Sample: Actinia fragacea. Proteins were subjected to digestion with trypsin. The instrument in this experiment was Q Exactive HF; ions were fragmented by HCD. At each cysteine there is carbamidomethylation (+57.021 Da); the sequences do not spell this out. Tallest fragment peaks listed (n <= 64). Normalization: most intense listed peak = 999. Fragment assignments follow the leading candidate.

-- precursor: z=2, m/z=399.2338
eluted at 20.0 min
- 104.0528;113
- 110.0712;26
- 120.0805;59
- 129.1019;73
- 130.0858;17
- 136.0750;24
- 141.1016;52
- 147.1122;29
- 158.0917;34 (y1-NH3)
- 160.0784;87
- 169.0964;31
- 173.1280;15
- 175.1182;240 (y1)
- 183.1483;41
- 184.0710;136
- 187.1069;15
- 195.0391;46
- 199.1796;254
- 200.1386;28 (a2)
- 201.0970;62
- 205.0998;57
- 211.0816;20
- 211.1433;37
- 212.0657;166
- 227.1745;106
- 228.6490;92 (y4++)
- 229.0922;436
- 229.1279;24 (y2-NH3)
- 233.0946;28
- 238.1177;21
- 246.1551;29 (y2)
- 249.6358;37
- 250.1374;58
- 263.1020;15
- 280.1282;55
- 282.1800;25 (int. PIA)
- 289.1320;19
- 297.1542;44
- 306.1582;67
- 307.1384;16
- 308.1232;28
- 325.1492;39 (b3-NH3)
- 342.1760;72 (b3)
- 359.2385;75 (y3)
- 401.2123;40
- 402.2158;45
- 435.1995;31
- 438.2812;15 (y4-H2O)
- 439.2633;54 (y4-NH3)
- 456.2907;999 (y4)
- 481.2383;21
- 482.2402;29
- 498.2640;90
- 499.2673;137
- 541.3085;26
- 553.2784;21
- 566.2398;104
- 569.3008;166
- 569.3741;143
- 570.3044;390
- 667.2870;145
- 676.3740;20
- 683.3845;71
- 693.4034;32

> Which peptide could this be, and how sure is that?
INNPIAR
Confidence: highly likely, 90%
Other candidates: none in contention

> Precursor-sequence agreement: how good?
From the calculated m/z, 399.2350, an error of -3.1 ppm follows.

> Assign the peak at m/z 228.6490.
m/z: 228.6490 | Ion: y4++ | Description: the last 4 residues (PIAR), charge 2+

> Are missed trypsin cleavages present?
It has none.

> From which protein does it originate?
glutathione transferase (LOC116306869, A0A6P8J063, Actinia tenebrosa), residues 209 to 215.